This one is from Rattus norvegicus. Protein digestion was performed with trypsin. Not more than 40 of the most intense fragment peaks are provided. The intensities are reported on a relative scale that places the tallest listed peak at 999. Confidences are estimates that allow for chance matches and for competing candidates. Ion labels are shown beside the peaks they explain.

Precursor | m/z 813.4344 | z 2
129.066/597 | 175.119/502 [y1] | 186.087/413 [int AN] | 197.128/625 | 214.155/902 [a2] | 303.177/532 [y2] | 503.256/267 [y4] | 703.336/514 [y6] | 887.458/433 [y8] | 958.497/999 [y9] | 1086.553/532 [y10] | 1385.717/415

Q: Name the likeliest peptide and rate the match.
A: QIANLQAAIAEAEQR (99%)

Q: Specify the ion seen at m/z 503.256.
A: Ion y4 is the peak at m/z 503.256: the last 4 residues (AEQR), charge 1+.

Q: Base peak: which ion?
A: m/z: 958.497 | Ion: y9 | Description: the last 9 residues (AAIAEAEQR), charge 1+

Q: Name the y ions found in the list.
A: y1, y2, y4, y6, y8, y9 and y10.

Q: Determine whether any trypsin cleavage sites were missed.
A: No missed sites.